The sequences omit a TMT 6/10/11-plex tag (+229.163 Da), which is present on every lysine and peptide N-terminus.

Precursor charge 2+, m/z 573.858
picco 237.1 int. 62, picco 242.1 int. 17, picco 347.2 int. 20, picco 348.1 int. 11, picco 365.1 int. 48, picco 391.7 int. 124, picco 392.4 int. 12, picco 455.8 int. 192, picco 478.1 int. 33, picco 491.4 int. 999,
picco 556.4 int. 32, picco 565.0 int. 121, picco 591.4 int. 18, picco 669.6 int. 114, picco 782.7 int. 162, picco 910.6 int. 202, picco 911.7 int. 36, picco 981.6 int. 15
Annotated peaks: 237.1 -> y2, 347.2 -> y3-18, 365.1 -> y3, 478.1 -> y4, 556.4 -> b3, 565.0 -> parent-18^2, 669.6 -> b4, 782.7 -> b5, 910.6 -> b6, 911.7 -> b6 iso1, 981.6 -> b7
Peptide: INVLLQAF (99%)
Theoretical neutral mass: 1145.7011 Da | Share of listed intensity explained: 38% | Cleavages seen: 5 of 7 | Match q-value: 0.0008 | From protein: U5 small nuclear ribonucleoprotein 200 kDa helicase (SNRNP200, O75643) | Position in protein: 1059-1066 | Taxon: Homo sapiens | Specificity: one end was not made by the enzyme

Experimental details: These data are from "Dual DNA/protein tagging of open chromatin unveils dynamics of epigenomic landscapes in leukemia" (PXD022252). Source organism: Homo sapiens. Protein cleavage by trypsin. MS/MS on LTQ Orbitrap, fragmentation by CID. Fragments were measured at unit resolution, so match them within 0.5 m/z.